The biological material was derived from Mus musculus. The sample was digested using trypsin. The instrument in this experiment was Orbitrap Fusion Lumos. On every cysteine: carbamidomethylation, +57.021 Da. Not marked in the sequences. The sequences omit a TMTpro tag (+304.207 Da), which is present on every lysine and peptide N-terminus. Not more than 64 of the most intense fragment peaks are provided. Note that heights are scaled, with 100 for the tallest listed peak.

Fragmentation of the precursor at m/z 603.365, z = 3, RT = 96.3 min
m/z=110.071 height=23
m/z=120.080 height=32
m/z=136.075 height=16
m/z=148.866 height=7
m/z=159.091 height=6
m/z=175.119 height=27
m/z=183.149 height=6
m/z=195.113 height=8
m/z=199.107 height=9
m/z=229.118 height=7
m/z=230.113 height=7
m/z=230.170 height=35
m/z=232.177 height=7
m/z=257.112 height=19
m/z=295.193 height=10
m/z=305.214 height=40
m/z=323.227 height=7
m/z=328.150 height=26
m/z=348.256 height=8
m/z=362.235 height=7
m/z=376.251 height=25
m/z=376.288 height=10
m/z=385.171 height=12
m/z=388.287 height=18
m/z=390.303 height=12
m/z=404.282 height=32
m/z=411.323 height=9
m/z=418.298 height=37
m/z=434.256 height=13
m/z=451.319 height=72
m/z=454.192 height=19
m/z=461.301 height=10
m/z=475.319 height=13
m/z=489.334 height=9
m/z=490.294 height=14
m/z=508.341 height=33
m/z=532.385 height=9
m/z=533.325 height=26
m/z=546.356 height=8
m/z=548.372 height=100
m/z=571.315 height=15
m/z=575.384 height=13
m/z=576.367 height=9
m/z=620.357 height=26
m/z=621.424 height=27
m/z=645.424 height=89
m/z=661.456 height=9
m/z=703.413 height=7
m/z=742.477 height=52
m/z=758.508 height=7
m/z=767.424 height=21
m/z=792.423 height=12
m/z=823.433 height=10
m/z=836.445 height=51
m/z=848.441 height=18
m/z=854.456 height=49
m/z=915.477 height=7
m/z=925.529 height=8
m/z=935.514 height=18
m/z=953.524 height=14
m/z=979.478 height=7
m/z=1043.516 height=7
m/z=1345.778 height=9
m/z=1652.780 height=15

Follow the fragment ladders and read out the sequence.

Precursor (3+) at m/z 603.365: neutral mass 1807.073 Da.

The y ladder begins at 19.018 (water plus a proton) and is read from the C-terminus:
y1 451.319: +432.301 = K(+304.21)
y2 548.372: +97.053 = P
y3 645.424: +97.052 = P
y4 742.477: +97.053 = P
Delta (MH+ - last y): 1065.60 = an unresolved gap

b ions: N-terminus first, starting mass one proton (1.007):
b1 404.282: +403.275 = V with the terminal +304.21
b2 533.325: +129.043 = E
b3 620.357: +87.032 = S
b4 767.424: +147.067 = F
b5 854.456: +87.032 = S
b6 953.524: +99.068 = V

Given the precursor mass, the b ion at 953.524 and the y ion at 742.477 break bonds that are 113.09 apart: L/I

The assignment is VESFSVIPPPK, and calculation gives its mass as 1807.074 Da. Caveat: nothing in these steps tells L from I.

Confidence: 99%
Peak identities: 120.080 [imm. F], 195.113 [internal-PP], 305.214 [tag ion], 376.288 [a(1)], 404.282 [b(1)], 451.319 [y(1)], 533.325 [b(2)], 548.372 [y(2)], 620.357 [b(3)], 645.424 [y(3)], 742.477 [y(4)], 767.424 [b(4)], 836.445 [b(5)-H2O], 854.456 [b(5)], 925.529 [a(6)], 935.514 [b(6)-H2O], 953.524 [b(6)]